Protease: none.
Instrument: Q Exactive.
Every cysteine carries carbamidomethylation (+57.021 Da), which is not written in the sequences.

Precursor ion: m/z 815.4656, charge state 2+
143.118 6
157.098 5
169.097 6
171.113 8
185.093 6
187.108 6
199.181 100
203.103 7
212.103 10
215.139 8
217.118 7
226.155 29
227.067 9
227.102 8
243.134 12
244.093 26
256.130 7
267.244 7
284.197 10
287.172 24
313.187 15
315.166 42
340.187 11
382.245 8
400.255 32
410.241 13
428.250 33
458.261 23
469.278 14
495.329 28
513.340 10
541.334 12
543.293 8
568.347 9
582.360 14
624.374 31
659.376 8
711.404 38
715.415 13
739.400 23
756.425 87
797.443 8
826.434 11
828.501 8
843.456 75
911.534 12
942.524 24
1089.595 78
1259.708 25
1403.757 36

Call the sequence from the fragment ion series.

Given a precursor m/z of 815.4656 and a charge of 2+, the neutral mass equals 1628.917 Da.

Take water plus a proton (19.018) as the start and read the y series from the C-terminus:
y(n) 659.376: +640.358 = a stretch that the mass alone does not identify
y(n) 756.425: +97.049 = P
y(n) 843.456: +87.031 = S
y(n) 942.524: +99.068 = V
y(n) 1089.595: +147.071 = F
y(n) 1259.708: +170.113 = a gap that fits A + V, or G + L/I (order open)
y(n) 1403.757: +144.049 = a gap that fits G + S (order open)
Final y -> MH+: 226.17 = possibly L/I + L/I

b ions: N-terminus first, starting mass one proton (1.007):
b(n) 284.197: +283.190 = a stretch that the mass alone does not identify
b(n) 428.250: +144.053 = a gap that fits G + S (order open)
b(n) 541.334: +113.084 = L/I

Given the precursor mass, the b ion at 284.197 and the y ion at 1403.757 break bonds that are 57.02 apart: G
Given the precursor mass, the b ion at 284.197 and the y ion at 1259.708 break bonds that are 87.03 apart: S
Given the precursor mass, the b ion at 428.250 and the y ion at 1259.708 break bonds that are 57.03 apart: G

These steps get as far as [gap 226.17]GSGLFVSP[gap 640.358], leaving the gaps open. L = Leu or Ile.

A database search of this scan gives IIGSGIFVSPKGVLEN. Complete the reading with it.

II accounts for the 226.17 gap (calc. 226.168).
KGVLEN accounts for the 640.358 gap (calc. 640.354).
Calculated mass 1628.914 Da; observed 1628.917 Da.

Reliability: almost certain
Interpreted peaks: {"143.118": "int IG-CO", "157.098": "int GV", "169.097": "int VS-H2O", "171.113": "int IG", "185.093": "int SP", "187.108": "int VS", "199.181": "a2", "215.139": "int LE-CO", "226.155": "int PK", "243.134": "int LE", "244.093": "y2-H2O", "284.197": "b3", "313.187": "int SPK", "315.166": "int IGSG", "382.245": "int PKGV", "400.255": "a5", "410.241": "b5-H2O", "428.250": "b5", "495.329": "int PKGVL", "513.340": "a6", "541.334": "b6", "624.374": "int PKGVLE", "659.376": "y6", "739.400": "y7-NH3", "756.425": "y7", "826.434": "y8-NH3", "843.456": "y8", "942.524": "y9", "1089.595": "y10", "1259.708": "y12", "1403.757": "y14"}